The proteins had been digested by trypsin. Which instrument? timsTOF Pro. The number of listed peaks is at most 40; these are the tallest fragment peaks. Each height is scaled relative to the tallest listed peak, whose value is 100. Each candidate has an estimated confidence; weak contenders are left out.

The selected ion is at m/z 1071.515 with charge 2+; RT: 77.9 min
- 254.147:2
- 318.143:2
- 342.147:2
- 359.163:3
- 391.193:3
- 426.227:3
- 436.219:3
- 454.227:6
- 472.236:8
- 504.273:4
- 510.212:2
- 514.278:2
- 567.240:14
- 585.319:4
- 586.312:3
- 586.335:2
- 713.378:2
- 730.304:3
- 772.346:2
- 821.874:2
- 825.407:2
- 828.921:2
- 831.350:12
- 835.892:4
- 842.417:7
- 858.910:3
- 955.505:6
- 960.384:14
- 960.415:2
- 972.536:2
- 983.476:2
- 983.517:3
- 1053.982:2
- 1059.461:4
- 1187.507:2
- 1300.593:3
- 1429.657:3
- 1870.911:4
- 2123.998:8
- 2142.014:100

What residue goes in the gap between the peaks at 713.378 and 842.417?
The spacing comes out at 129.039. That corresponds to glutamate (E), residue mass 129.043.

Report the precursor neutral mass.
2141.015 Da; that is (m/z − 1.00728) times 2.

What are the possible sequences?
* EAASILQELQVETYGSM(ox)EK (0.99)

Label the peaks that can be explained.
m/z 454.227: b5-H2O
m/z 472.236: b5
m/z 510.212: y4
m/z 567.240: y5
m/z 585.319: b6
m/z 713.378: b7
m/z 730.304: y6
m/z 825.407: b8-NH3
m/z 831.350: y7
m/z 835.892: y14++
m/z 842.417: b8
m/z 955.505: b9
m/z 960.384: y8
m/z 1059.461: y9
m/z 1187.507: y10
m/z 1300.593: y11
m/z 1429.657: y12
m/z 1870.911: y16
m/z 2142.014: parent